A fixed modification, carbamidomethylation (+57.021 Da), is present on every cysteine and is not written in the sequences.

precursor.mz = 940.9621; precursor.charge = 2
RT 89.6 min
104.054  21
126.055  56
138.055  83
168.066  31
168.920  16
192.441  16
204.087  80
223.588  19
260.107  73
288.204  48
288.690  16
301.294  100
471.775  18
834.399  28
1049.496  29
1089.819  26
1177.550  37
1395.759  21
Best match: MQISMLQQSTCGLDLR [fairly high]
Modified residues: only the fixed ones
Chemical formula: C76H133N23O26S3
Calculated monoisotopic mass: 1879.8954 Da
Error: +7.6 ppm
Bond coverage: 5 of 15
Source protein: Sushi repeat-containing protein SRPX2 (SRPX2, O60687)
Residues: 359-374
Measured neutral mass: 1879.910 Da
Annotated peaks: 288.204 y2, 834.399 y7, 1049.496 y9, 1177.550 y10, 260.107 b2, 104.054 immonium M

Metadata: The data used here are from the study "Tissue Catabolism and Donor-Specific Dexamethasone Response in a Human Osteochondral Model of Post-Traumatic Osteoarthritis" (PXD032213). Origin (species): Homo sapiens. The sample: material: articular cartilage; clinical group: normal (Collins grade 0-1); treatment: no treatment; time: 21 days culture; medium: low-glucose phenol red-free DMEM. The protease here was trypsin. Acquisition: HCD on Q Exactive HF-X.